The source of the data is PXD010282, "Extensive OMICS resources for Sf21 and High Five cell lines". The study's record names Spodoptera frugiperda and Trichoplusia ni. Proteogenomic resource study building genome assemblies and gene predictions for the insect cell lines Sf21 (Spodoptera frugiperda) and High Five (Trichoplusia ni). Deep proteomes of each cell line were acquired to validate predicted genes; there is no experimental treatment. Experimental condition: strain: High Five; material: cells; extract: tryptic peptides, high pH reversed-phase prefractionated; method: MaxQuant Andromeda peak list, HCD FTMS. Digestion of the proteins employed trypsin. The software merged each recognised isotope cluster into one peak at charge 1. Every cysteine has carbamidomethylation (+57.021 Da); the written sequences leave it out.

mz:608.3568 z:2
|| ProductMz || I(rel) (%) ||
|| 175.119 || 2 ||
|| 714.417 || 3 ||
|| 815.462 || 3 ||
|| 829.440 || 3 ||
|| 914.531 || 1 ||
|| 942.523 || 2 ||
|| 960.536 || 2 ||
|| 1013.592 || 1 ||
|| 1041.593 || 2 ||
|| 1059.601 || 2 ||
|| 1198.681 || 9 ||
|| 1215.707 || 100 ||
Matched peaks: 175.119 = y1, 960.536 = y8, 1059.601 = y9, 829.440 = b7, 942.523 = b8, 1041.593 = b9, 914.531 = a8, 1013.592 = a9, 1215.707 = precursor
Rank 1: RVTTELELVR
Match probability: 90%
Modifications: none | Formula: C52H94N16O17 | Monoisotopic mass: 1214.6983 Da | Precursor neutral mass: 1214.699 Da | Order not fixed by the main ion series: T3-E7